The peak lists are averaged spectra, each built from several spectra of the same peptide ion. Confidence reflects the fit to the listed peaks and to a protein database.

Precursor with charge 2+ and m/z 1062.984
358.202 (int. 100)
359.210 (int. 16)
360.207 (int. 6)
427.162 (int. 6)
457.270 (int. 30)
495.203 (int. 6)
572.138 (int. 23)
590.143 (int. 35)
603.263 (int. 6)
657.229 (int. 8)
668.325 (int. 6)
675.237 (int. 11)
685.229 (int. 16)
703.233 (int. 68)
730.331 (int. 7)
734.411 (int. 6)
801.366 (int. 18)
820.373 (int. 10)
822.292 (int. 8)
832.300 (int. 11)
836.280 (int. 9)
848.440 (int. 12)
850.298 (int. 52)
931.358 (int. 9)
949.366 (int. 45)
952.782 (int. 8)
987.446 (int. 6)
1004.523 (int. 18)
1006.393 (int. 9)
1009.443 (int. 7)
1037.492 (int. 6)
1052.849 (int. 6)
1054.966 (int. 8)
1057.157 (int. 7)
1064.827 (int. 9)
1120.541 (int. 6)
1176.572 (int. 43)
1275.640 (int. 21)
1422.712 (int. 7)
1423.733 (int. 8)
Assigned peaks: 358.202 y3+, 359.210 y3+ iso1, 360.207 y3+ iso2, 457.270 y4+, 572.138 b5-H2O+, 590.143 b5+, 675.237 a6+, 685.229 b6-H2O+, 703.233 b6+, 822.292 a7+, 848.440 y7+, 850.298 b7+, 931.358 b8-H2O+, 949.366 b8+, 1004.523 y9+, 1006.393 b9+, 1176.572 y11+, 1275.640 y12+, 1422.712 y13+, 1423.733 y13+ iso1
Peptide: EDDDDIFVGDGVDYLVPNK [very high, 99%]
Modified residues: none
Calculated monoisotopic mass: 2123.9535 Da
Explained intensity: 78%
Backbone bonds with an ion: 9 of 18
Residues whose order the peaks leave open: E1-D5, G11-V12, D13-L15, P17-K19

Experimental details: The sample comes from Zea mays. Peptide fragmentation: CID.